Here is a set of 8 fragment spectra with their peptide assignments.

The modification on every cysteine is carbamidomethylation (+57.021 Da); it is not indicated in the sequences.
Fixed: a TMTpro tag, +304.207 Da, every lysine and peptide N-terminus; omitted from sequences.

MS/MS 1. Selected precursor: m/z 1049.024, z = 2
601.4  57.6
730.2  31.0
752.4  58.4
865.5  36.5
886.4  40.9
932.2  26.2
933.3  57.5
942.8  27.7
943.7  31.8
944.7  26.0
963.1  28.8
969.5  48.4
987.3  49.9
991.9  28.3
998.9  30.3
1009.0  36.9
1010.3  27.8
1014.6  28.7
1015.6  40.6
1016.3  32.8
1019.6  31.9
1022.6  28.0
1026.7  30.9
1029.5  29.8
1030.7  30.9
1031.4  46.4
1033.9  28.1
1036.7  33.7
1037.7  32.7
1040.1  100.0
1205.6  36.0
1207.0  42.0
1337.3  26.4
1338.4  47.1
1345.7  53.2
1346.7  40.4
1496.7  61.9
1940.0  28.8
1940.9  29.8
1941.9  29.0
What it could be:
* NSMDIQCEVDALLER (prob. 0.90)
Explained peaks:
601.4	y5
752.4	b4
865.5	b5
1040.1	p-H2O 2+
1345.7	y11
1346.7	y11 isotope
1496.7	b10

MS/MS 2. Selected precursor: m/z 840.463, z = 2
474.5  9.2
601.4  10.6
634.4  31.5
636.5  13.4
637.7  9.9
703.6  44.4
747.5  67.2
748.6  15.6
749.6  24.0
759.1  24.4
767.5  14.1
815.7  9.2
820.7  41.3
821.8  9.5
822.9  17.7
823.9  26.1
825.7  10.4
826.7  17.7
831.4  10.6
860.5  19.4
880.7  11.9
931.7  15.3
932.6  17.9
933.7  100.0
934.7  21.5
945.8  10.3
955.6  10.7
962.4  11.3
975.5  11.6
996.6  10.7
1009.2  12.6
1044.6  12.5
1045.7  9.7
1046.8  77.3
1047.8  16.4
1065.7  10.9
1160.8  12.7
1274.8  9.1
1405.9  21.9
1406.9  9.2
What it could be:
* MSILAIINNMQQ (prob. 0.99)
Explained peaks:
634.4	y5
636.5	b3
747.5	y6
748.6	y6 isotope
749.6	b4
820.7	b5
821.8	b5 isotope
860.5	y7
931.7	y8
933.7	b6
934.7	b6 isotope
1044.6	y9
1045.7	y9 isotope
1046.8	b7
1047.8	b7 isotope
1160.8	b8
1274.8	b9
1405.9	b10
1406.9	b10 isotope

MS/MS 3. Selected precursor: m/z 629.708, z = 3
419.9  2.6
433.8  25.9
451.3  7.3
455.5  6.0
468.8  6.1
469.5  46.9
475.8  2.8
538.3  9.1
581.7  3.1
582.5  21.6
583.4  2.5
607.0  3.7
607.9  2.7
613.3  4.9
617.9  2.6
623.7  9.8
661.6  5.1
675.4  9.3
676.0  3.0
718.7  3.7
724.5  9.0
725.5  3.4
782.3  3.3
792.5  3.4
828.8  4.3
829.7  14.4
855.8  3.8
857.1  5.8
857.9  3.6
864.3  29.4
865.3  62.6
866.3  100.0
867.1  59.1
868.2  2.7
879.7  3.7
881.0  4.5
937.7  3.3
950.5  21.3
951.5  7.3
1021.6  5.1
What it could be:
* KEAPEWSK (prob. 0.99)
Explained peaks:
433.8	b2 2+
451.3	y1
469.5	b3 2+
475.8	y5 2+
538.3	y2
582.5	b5 2+
623.7	p-H2O 3+
675.4	b6 2+
724.5	y3
725.5	y3 isotope
937.7	b3
950.5	y5
951.5	y5 isotope
1021.6	y6

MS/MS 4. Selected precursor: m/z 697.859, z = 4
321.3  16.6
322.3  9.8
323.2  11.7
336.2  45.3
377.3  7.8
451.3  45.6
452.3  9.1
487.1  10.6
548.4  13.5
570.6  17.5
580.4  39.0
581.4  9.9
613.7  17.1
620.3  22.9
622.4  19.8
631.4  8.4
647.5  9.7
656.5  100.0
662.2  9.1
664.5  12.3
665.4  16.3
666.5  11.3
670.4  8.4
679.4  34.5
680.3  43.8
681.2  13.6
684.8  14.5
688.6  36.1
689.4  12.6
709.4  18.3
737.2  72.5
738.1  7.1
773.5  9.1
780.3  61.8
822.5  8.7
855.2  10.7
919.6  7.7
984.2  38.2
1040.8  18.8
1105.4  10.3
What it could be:
* QHEDQSMIGHLQEELEEK (prob. 0.90)
Explained peaks:
451.3	y1
452.3	y1 isotope
487.1	y9 3+
580.4	y2
581.4	y2 isotope
613.7	b13 3+
656.5	b14 3+
709.4	y3
737.2	b16 3+
780.3	b17 3+
822.5	y4
855.2	b12 2+
919.6	b13 2+
984.2	b14 2+
1040.8	b15 2+
1105.4	b16 2+

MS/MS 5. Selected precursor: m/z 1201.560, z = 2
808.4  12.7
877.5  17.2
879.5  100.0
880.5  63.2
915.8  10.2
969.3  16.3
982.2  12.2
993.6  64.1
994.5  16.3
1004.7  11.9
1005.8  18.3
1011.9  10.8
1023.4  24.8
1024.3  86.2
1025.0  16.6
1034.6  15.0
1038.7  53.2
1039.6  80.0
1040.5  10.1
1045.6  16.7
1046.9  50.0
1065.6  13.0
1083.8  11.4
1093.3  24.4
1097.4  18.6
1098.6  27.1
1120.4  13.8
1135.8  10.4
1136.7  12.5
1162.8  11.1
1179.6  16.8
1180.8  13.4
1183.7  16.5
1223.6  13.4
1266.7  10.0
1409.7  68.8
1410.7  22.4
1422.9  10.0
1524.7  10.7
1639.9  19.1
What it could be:
* SQSGTLDGESAAWSASGEDSR (prob. 0.90)
Explained peaks:
808.4	y8
993.6	b7
1065.6	y10
1136.7	y11
1162.8	b9-NH3
1179.6	b9
1223.6	y12
1266.7	b10
1409.7	y14
1410.7	y14 isotope
1524.7	y15

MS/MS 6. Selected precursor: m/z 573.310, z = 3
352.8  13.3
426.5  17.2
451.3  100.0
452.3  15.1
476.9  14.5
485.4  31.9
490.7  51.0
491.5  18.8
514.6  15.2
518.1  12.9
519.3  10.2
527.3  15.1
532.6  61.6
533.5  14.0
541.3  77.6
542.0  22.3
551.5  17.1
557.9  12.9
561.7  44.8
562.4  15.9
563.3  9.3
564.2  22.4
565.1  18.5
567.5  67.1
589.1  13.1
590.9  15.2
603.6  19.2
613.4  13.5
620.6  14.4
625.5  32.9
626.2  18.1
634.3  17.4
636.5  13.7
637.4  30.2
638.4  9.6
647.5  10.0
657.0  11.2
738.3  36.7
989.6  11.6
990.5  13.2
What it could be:
* FHDFETWK (prob. 0.99)
Explained peaks:
352.8	b3 2+
426.5	b4 2+
451.3	y1
490.7	b5 2+
541.3	b6 2+
567.5	p-H2O 3+
589.1	b2
637.4	y2
638.4	y2 isotope
738.3	y3

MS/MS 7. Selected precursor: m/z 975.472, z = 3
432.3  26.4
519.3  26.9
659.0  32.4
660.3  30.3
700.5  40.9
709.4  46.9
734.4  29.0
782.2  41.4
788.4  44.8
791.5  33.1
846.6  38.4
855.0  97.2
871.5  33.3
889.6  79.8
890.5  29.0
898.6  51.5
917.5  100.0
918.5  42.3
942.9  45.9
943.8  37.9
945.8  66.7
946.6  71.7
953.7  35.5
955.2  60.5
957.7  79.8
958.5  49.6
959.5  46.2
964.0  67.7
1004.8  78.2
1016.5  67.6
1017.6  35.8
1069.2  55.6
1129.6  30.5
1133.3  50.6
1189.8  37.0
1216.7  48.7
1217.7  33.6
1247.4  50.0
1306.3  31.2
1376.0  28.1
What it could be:
* VDQSHSEDNTYQSLVEQLDQER (prob. 0.99)
Explained peaks:
432.3	y3
519.3	b2
659.0	b9 2+
660.3	y5
709.4	b10 2+
734.4	b4
788.4	y6
855.0	b12 2+
871.5	b5
898.6	b13 2+
917.5	y7
918.5	y7 isotope
955.2	b14 2+
1004.8	b15 2+
1016.5	y8
1017.6	y8 isotope
1069.2	b16 2+
1129.6	y9
1133.3	b17 2+
1189.8	b18 2+
1216.7	y10
1217.7	y10 isotope
1247.4	b19 2+
1376.0	b21 2+

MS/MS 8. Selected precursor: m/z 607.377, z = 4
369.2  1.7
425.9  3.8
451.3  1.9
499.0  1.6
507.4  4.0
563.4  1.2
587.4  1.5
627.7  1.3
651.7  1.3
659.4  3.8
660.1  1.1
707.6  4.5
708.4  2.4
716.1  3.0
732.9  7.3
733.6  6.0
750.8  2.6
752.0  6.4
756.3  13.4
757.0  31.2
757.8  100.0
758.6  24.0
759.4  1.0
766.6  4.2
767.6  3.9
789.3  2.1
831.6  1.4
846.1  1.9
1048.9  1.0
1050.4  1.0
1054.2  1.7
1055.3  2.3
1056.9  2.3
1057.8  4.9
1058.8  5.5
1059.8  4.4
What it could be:
* KLYCQELKK (prob. 0.90)
Explained peaks:
425.9	b2 2+
507.4	b3 2+
716.1	b6 2+

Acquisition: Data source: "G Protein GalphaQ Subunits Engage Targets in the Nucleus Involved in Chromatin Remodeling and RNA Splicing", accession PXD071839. Biological source: Homo sapiens. Biotin labeling (500 µM, 1 h), streptavidin pulldown, on-bead trypsin digestion, TMT10plex labeling, high-pH reversed-phase fractionation into 8 fractions; nano-LC C18 on Orbitrap Fusion with multinotch SPS-MS3; Proteome Discoverer 2.4. Conditions of this sample: strain: HEK293A; material: cells; extract: streptavidin pulldown of biotinylated proteins; multiplexed conditions: Galphaq(Q209L)-TurboID, Galphaq(wild type)-TurboID, TurboID-CaaX control. Proteolytic enzyme: trypsin. Fragmentation: CID; instrument: Orbitrap Fusion. The fragment scans are low resolution (about ±0.5 m/z).